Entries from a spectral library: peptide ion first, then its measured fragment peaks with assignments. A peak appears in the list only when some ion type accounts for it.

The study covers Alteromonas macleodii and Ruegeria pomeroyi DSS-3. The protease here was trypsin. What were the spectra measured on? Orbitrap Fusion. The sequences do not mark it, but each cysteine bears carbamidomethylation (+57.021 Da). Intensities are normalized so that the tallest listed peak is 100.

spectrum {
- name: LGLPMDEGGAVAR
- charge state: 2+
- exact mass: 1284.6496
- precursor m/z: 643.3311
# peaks
153.102 / 26 b2-18
158.092 / 3 y1-17
171.113 / 15 b2
175.119 / 24 y1
183.149 / 3 internal-LP-28
187.072 / 2 internal-EG
201.105 / 42 internal-PM-28
211.143 / 2 internal-LP
229.100 / 20 internal-PM
246.155 / 6 y2
247.074 / 2 internal-MD
268.165 / 4 internal-GLP
284.196 / 5 b3
344.127 / 22 internal-PMD
345.224 / 3 y3
416.260 / 2 y4
473.171 / 8 internal-PMDE
473.281 / 8 y5
492.731 / 5 y10-18^2
501.737 / 100 y10^2
530.304 / 39 y6
558.280 / 5 y11^2
641.338 / 4 y7-18
659.346 / 41 y7
756.358 / 2 b7
774.373 / 90 y8
905.413 / 52 y9
985.447 / 3 y10-17
1002.466 / 100 y10
1172.568 / 5 y12
}
Assignment confidence: almost certain, 99%

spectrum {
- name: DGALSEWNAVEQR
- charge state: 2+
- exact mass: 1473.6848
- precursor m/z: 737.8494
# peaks
157.133 / 4 internal-AL-28
158.092 / 5 y1-17
159.091 / 9 immonium W
171.113 / 5 internal-AV
173.056 / 52 b2
173.128 / 4 internal-LS-28
175.119 / 24 y1
185.128 / 4 internal-AL
199.071 / 14 internal-SE-18
201.123 / 7 internal-LS
216.099 / 20 a3
217.081 / 4 internal-SE
242.150 / 3 internal-GAL
244.092 / 100 b3
258.108 / 7 internal-EQ
286.150 / 4 y2-17
303.177 / 30 y2
329.181 / 14 a4
357.176 / 8 b4
415.195 / 4 y3-17
426.199 / 4 b5-18
432.220 / 26 y3
531.289 / 20 y4
555.242 / 4 b6-18
602.326 / 20 y5
699.340 / 4 y6-17
716.368 / 38 y6
885.427 / 4 y7-17
902.447 / 58 y7
1013.488 / 5 y8-18
1031.489 / 31 y8
1100.506 / 7 y9-18
1101.509 / 8 y9-18 isotope
1118.521 / 97 y9
1231.608 / 15 y10
}
Assignment confidence: almost certain, 99%

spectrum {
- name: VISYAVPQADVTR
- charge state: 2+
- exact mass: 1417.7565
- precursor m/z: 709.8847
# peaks
171.113 / 3 internal-AV
175.119 / 11 y1
185.165 / 27 a2
201.123 / 4 internal-IS
213.159 / 13 b2
223.107 / 8 internal-SY-28
226.119 / 3 internal-PQ
235.107 / 4 internal-YA
251.102 / 11 internal-SY
276.166 / 2 y2
282.181 / 8 b3-18
297.154 / 2 internal-PQA
300.191 / 7 b3
304.129 / 3 internal-SYA-18
322.139 / 23 internal-SYA
375.236 / 10 y3
393.709 / 5 y7^2
412.182 / 4 internal-PQAD
421.208 / 16 internal-SYAV
445.244 / 2 b4-18
516.281 / 2 b5-18
534.291 / 6 b5
561.297 / 2 y5
769.385 / 3 y7-17
786.409 / 100 y7
885.479 / 20 y8
956.515 / 19 y9
1119.581 / 8 y10
1206.610 / 30 y11
}
Assignment confidence: almost certain, 99%